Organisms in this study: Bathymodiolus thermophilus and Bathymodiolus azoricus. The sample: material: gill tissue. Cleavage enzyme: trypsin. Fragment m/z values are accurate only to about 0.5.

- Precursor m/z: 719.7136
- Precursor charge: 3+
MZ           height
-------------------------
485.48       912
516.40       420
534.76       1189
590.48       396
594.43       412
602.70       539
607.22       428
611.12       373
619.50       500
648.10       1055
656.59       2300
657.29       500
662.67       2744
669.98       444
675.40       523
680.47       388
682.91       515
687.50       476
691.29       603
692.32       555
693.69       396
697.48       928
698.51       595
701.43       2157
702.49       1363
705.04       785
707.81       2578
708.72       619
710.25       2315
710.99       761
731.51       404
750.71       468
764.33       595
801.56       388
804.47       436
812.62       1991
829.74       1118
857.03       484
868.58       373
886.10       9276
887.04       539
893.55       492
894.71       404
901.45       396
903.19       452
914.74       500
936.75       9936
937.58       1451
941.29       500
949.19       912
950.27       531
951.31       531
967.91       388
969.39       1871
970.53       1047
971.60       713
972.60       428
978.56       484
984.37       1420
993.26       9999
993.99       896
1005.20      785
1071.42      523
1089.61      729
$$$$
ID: TALTFDDVLLVPAHSTTMPK - 90%
Calculated monoisotopic mass: 2156.1187 Da | Intensity explained: 54% | Bond coverage: 9 of 19 | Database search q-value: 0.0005 | Precursor neutral mass: 2156.119 Da
Annotation:
- y9++, 485.48
- y10++, 534.76
- y12++, 648.10
- y18+++, 662.67
- y13++, 697.48
- b7, 764.33
- y7, 801.56
- y15++, 812.62
- y16++, 886.10
- y17++, 936.75
- y9, 969.39
- y9 isotope, 970.53
- y18++, 993.26
- b10, 1089.61